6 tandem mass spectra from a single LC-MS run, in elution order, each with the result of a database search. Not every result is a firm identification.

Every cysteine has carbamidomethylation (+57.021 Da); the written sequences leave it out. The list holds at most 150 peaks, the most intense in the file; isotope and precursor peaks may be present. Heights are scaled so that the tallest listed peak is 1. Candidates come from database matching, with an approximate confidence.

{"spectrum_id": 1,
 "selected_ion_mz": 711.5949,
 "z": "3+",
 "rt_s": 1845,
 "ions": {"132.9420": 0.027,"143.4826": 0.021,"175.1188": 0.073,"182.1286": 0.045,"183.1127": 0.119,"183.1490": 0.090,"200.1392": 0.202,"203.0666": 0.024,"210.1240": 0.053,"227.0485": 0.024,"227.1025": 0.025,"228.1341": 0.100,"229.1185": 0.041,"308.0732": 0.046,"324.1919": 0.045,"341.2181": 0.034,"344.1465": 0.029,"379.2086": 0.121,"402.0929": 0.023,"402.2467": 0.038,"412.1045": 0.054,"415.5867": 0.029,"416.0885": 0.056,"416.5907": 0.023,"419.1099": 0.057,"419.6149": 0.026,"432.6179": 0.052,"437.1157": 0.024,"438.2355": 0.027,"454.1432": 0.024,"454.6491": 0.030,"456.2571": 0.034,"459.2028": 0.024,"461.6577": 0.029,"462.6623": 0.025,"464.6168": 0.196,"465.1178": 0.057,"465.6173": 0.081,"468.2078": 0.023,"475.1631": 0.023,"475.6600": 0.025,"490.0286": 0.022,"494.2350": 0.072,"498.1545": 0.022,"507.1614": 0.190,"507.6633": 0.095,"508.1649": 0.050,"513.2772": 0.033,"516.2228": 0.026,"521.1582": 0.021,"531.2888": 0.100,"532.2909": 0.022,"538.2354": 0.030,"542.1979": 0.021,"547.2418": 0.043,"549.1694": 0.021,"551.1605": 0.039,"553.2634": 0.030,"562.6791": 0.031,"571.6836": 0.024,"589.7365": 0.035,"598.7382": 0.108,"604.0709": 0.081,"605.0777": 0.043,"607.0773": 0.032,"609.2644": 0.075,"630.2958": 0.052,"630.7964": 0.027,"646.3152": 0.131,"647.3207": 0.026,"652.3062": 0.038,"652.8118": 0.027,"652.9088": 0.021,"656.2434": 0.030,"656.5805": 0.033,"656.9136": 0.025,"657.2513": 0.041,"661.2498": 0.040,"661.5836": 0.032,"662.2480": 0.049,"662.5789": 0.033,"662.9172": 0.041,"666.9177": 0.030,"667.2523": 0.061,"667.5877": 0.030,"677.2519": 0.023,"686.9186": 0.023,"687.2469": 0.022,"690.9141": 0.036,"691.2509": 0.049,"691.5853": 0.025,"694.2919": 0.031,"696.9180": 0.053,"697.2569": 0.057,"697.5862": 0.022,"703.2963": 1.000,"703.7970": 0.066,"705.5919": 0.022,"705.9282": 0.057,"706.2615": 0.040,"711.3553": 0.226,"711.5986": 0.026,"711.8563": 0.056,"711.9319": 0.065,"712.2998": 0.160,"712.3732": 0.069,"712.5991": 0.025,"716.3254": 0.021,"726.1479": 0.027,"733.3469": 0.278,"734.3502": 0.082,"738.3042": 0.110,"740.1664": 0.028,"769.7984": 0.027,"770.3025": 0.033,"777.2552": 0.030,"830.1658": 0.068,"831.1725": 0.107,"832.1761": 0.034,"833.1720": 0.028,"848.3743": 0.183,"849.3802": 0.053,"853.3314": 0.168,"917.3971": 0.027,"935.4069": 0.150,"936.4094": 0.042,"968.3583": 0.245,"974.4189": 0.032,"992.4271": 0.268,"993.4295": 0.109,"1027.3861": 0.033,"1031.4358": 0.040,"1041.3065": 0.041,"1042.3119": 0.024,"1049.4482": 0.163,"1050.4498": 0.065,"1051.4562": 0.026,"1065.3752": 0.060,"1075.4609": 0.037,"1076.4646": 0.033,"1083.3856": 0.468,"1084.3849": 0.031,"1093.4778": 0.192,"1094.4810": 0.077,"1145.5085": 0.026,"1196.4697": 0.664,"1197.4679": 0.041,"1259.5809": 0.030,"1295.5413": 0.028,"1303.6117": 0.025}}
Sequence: CM(+15.99)ENPEPITGSDSDENLR + an iron(III) ion in place of three protons (+52.911 Da) (site open) - 90%
Source protein: Condensin complex subunit dpy-26 (dpy-26, G5EGE9)
Peak annotations: 175.12 y(1), 402.25 y(3), 531.29 y(4), 646.32 y(5), 733.35 y(6), 848.37 y(7), 935.41 y(8), 468.21 y(8)(2+), 992.43 y(9), 1093.48 y(10), 547.24 y(10)(2+), 1303.61 y(12), 652.31 y(12)(2+), 308.07 b(2), 490.03 b(3), 604.07 b(4), 830.17 b(6), 513.28 y(4)-H2O, 716.33 y(6)-NH3, 917.40 y(8)-H2O, 459.20 y(8)-H2O(2+), 974.42 y(9)-H2O, 1075.46 y(10)-H2O, 538.24 y(10)-H2O(2+), 705.59 parent-H2O(3+), 711.60 parent(3+), 532.29 y(4) 13C, 605.08 b(4) 13C, 647.32 y(5) 13C, 652.81 y(12)(2+) 13C, 734.35 y(6) 13C, 849.38 y(7) 13C, 936.41 y(8) 13C, 993.43 y(9) 13C, 1076.46 y(10)-H2O 13C, 1094.48 y(10) 13C

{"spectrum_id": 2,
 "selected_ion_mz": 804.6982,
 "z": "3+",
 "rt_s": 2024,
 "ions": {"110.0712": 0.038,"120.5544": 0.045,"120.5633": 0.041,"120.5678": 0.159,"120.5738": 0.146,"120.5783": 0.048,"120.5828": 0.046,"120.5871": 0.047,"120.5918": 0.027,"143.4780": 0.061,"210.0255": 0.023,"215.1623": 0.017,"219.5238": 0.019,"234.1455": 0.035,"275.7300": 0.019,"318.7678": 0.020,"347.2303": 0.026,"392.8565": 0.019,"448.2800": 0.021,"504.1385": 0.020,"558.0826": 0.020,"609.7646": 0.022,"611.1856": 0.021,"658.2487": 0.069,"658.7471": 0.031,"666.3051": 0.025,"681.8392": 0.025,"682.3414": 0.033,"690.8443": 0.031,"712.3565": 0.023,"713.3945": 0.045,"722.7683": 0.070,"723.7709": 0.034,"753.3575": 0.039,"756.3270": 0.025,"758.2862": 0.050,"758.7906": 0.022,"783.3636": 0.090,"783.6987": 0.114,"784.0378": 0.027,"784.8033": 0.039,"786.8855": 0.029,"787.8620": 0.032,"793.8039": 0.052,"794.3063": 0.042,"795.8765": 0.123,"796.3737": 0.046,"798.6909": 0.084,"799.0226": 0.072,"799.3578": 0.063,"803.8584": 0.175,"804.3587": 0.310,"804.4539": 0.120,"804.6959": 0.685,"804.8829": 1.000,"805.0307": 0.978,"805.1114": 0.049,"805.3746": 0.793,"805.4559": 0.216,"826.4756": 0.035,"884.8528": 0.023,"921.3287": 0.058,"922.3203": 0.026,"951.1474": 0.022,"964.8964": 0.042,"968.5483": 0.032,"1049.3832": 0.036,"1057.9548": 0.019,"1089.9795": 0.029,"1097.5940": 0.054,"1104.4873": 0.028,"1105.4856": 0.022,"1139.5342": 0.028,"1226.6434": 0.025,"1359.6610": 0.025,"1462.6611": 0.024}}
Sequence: (+42.01)-M(+15.99)EESRDDQHEEAALSAAHLSK - 70%; or anything else - 30%
Peak annotations: 234.15 y(2), 347.23 y(3), 713.39 y(7), 826.48 y(8), 968.55 y(10), 1097.59 y(11), 1226.64 y(12), 682.34 y(13)(2+), 921.33 b(7), 1049.38 b(8), 658.25 b(10)(2+), 722.77 b(11)(2+), 758.29 b(12)(2+), 793.80 b(13)(2+), 964.90 b(17)(2+), 1089.98 b(19)(2+), 784.80 b(13)-H2O(2+), 884.85 b(15)-H2O(2+), 783.36 parent-CH4SO(3+), 798.69 parent-H2O(3+), 804.70 parent(3+), 110.07 immonium H, 658.75 b(10)(2+) 13C, 758.79 b(12)(2+) 13C, 783.70 parent-CH4SO(3+) 13C, 784.04 parent-CH4SO(3+) 13C2, 794.31 b(13)(2+) 13C, 799.02 parent-H2O(3+) 13C, 799.36 parent-H2O(3+) 13C2, 805.03 parent(3+) 13C

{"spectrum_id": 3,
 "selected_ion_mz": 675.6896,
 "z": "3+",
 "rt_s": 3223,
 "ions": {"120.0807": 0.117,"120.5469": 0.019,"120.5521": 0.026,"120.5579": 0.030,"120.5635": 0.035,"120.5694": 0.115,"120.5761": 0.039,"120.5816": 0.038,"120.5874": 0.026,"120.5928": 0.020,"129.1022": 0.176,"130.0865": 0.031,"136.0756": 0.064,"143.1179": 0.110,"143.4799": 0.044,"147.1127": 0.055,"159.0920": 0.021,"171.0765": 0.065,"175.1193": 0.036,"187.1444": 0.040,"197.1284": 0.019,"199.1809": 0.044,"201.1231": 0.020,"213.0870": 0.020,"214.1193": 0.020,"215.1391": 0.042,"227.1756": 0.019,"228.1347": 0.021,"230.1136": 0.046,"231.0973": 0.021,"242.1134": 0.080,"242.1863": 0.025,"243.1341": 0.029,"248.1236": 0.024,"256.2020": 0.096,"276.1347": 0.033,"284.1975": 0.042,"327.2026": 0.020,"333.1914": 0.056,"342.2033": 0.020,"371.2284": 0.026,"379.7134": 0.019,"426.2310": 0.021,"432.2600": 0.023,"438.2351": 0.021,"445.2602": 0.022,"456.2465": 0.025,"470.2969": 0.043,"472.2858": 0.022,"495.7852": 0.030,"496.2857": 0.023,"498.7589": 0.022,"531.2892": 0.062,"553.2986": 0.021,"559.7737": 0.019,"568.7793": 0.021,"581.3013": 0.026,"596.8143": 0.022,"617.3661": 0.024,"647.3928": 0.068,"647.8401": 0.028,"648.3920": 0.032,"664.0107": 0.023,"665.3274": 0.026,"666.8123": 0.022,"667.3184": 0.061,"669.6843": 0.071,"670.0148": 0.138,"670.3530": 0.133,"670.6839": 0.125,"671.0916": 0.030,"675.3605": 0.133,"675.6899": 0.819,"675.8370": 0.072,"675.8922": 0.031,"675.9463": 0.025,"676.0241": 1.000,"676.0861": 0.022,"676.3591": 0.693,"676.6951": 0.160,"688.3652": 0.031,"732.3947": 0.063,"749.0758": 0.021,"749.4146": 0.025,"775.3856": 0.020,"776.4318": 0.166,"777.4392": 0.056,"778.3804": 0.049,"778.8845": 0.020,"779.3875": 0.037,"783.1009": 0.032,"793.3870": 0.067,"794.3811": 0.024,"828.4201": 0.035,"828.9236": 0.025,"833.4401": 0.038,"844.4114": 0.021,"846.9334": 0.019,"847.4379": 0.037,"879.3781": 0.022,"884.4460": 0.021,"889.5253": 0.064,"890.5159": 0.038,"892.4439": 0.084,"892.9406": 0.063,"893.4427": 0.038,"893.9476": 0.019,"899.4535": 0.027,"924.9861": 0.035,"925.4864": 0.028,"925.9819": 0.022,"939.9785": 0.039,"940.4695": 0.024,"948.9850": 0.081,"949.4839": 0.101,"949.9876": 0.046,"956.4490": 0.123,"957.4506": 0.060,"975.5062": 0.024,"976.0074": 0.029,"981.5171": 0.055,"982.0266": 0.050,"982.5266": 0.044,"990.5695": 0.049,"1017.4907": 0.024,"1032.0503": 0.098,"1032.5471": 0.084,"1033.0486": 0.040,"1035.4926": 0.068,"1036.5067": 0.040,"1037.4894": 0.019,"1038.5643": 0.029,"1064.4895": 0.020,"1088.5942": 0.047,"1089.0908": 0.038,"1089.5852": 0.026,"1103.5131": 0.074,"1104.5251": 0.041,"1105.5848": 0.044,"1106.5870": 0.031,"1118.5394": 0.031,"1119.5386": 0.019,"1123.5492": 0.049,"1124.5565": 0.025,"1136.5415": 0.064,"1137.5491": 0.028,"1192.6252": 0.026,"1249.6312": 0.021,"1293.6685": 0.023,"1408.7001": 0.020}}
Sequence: KLEVFN(+0.98)TSDTLESKVWK - 99%
Intensity explained: 40% | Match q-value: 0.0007 | Source protein: Condensin complex subunit dpy-26 (dpy-26, G5EGE9)
Peak annotations: 147.11 y(1), 333.19 y(2), 432.26 y(3), 647.39 y(5), 776.43 y(6), 445.26 y(7)(2+), 990.57 y(8), 495.79 y(8)(2+), 1105.58 y(9), 553.30 y(9)(2+), 1192.63 y(10), 596.81 y(10)(2+), 1293.67 y(11), 1408.70 y(12), 778.38 y(13)(2+), 892.44 y(15)(2+), 948.99 y(16)(2+), 242.19 b(2), 371.23 b(3), 470.30 b(4), 617.37 b(5), 732.39 b(6), 833.44 b(7), 1035.49 b(9), 1136.54 b(10), 568.78 b(10)(2+), 1249.63 b(11), 846.93 b(15)(2+), 939.98 b(16)(2+), 129.10 y(1)-H2O, 130.09 y(1)-NH3, 379.71 y(6)-H2O(2+), 1017.49 b(9)-H2O, 1118.54 b(10)-H2O, 559.77 b(10)-H2O(2+), 669.68 parent-H2O(3+), 670.01 parent-NH3(3+), 675.69 parent(3+), 342.20 internal LEV, 120.08 immonium F, 159.09 immonium W, 496.29 y(8)(2+) 13C, 648.39 y(5) 13C, 670.35 parent-NH3(3+) 13C, 670.68 parent-NH3(3+) 13C2, 777.44 y(6) 13C, 778.88 y(13)(2+) 13C, 779.39 y(13)(2+) 13C2, 847.44 b(15)(2+) 13C, 892.94 y(15)(2+) 13C, 893.44 y(15)(2+) 13C2, 893.95 y(15)(2+) 13C3, 949.48 y(16)(2+) 13C, 949.99 y(16)(2+) 13C2, 1106.59 y(9) 13C, 1119.54 b(10)-H2O 13C, 1137.55 b(10) 13C

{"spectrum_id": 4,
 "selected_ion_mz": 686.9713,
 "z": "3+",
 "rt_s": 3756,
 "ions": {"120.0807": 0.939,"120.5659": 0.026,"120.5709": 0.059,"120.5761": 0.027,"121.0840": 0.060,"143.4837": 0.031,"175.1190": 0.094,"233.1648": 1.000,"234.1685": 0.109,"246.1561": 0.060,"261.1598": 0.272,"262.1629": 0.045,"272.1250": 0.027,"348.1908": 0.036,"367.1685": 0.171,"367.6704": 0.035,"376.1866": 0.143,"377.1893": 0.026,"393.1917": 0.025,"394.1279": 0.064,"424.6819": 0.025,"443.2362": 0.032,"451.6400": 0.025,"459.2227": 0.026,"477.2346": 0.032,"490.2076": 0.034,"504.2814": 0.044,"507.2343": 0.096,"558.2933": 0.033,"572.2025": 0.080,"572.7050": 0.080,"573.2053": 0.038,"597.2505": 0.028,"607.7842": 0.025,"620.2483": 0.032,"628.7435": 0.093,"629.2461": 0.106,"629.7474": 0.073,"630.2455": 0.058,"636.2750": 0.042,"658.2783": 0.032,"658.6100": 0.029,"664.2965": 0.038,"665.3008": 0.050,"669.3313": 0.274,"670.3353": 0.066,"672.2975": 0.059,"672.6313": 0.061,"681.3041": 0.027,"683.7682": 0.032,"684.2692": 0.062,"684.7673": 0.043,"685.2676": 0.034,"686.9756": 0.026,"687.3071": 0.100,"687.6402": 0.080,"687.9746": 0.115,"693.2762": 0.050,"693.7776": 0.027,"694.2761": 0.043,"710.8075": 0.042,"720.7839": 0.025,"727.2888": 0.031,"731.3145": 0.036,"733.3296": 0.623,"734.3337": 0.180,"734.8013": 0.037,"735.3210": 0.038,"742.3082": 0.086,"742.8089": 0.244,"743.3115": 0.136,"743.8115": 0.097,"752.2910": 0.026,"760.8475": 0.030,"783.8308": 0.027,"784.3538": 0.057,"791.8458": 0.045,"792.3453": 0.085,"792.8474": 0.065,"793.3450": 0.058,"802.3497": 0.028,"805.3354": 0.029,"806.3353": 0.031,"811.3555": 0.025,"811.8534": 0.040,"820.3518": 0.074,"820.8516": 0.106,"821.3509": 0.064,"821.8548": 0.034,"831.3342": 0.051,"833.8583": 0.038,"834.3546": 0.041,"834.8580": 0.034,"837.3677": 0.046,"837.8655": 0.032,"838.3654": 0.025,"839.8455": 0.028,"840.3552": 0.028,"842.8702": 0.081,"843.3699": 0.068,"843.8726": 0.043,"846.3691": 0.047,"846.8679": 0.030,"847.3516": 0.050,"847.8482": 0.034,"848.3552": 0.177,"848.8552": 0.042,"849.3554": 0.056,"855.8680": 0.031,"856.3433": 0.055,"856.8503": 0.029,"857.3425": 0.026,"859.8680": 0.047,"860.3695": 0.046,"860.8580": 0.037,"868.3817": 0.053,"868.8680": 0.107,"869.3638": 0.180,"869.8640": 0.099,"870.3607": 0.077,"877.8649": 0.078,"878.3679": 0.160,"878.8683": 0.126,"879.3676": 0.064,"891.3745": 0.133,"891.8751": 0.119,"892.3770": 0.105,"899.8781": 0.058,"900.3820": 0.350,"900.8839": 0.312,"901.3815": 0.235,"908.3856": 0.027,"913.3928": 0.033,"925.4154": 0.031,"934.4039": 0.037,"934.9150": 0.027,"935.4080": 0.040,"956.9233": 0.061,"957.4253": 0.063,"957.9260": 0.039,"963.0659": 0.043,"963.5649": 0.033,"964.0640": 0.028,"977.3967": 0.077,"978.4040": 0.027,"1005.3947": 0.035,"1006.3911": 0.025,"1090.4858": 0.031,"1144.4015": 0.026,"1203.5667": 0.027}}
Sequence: no peptide assigned

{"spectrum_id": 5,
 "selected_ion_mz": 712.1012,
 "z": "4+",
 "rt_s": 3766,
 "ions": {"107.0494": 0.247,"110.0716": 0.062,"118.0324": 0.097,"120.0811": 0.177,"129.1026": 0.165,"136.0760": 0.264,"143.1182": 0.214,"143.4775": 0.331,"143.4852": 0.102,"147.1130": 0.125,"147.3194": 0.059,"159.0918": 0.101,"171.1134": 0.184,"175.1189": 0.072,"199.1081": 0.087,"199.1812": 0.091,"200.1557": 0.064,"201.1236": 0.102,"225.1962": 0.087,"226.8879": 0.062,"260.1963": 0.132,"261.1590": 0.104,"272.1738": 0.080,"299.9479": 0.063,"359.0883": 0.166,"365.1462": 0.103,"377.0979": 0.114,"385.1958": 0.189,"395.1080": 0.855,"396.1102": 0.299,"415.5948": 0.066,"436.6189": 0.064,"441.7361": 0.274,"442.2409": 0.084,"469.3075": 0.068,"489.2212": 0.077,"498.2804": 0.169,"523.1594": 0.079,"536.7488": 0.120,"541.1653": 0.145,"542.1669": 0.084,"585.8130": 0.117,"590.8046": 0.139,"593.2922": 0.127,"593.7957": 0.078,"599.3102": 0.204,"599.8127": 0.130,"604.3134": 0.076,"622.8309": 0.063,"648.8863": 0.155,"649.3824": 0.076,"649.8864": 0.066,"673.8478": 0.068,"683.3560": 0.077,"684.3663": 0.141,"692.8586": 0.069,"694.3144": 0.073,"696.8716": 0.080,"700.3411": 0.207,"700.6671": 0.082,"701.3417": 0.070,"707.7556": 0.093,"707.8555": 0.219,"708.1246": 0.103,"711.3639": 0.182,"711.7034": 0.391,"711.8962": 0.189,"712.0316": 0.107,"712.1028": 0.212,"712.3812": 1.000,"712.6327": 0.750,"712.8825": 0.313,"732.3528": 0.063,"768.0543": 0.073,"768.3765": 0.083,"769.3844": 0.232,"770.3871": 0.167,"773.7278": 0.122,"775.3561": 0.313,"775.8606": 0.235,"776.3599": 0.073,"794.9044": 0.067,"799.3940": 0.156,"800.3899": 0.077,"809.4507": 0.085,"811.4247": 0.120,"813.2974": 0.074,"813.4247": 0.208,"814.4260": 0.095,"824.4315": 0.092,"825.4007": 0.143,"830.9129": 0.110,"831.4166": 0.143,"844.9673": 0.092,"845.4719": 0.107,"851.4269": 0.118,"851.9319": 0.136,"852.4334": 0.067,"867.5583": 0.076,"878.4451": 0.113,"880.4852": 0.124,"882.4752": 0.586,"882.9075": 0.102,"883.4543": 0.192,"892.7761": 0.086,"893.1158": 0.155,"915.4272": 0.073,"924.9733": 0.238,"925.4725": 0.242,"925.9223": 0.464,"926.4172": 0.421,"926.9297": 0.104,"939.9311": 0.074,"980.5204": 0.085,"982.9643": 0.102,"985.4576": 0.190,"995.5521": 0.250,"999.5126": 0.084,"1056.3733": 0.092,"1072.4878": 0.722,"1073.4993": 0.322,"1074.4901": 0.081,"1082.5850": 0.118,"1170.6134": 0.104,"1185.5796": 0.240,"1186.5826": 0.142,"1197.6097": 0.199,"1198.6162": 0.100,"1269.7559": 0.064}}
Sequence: (+26.02)-ATDLRADLLSDVSNYISADDTAHDLK - 45%; or anything else - 55%
Peak annotations: 147.11 y(1), 260.20 y(2), 684.37 y(6), 799.39 y(7), 985.46 y(9), 1072.49 y(10), 536.75 y(10)(2+), 1185.58 y(11), 593.29 y(11)(2+), 775.36 y(14)(2+), 925.92 y(17)(2+), 199.11 b(2), 769.38 b(7), 385.20 b(7)(2+), 882.48 b(8), 441.74 b(8)(2+), 995.55 b(9), 498.28 b(9)(2+), 1082.59 b(10), 1197.61 b(11), 599.31 b(11)(2+), 830.91 b(15)(2+), 129.10 y(1)-H2O, 683.36 b(13)-H2O(2+), 878.45 b(16)-H2O(2+), 171.11 a(2), 712.10 parent(4+), 201.12 internal LS, 365.15 internal SNY, 110.07 immonium H, 136.08 immonium Y, 442.24 b(8)(2+) 13C, 593.80 y(11)(2+) 13C, 599.81 b(11)(2+) 13C, 770.39 b(7) 13C, 775.86 y(14)(2+) 13C, 776.36 y(14)(2+) 13C2, 831.42 b(15)(2+) 13C, 926.42 y(17)(2+) 13C, 1073.50 y(10) 13C, 1186.58 y(11) 13C, 1198.62 b(11) 13C

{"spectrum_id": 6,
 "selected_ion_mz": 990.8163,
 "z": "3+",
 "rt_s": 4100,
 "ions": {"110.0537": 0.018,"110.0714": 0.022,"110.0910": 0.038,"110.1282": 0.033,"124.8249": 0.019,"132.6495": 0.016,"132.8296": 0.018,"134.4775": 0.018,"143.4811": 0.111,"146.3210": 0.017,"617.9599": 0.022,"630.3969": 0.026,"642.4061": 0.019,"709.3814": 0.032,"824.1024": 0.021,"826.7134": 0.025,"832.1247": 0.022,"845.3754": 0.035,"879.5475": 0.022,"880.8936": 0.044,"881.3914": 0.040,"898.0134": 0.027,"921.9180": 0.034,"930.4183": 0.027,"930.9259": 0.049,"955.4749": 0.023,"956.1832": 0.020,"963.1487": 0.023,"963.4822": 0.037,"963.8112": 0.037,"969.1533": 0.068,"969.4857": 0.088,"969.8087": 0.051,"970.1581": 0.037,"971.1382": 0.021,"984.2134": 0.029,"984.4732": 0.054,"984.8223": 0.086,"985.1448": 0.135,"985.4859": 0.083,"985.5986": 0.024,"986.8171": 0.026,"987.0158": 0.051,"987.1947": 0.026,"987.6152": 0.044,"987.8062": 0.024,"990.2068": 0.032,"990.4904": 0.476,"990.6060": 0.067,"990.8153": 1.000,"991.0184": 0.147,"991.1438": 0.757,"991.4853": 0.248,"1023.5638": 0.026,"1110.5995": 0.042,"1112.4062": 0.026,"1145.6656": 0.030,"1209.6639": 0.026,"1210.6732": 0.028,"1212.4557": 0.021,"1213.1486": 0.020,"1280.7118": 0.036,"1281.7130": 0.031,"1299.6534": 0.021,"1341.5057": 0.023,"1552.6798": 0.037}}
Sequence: unknown

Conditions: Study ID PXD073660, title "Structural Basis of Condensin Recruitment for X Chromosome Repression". The sample was sourced from Caenorhabditis elegans. The sample: treatment: BS3 cross-linking; dose: 0.5 mM BS3; extract: in-gel trypsin digest of cross-linked bands. Protein cleavage by trypsin. The mass spectrometer used for acquisition was Orbitrap Ascend.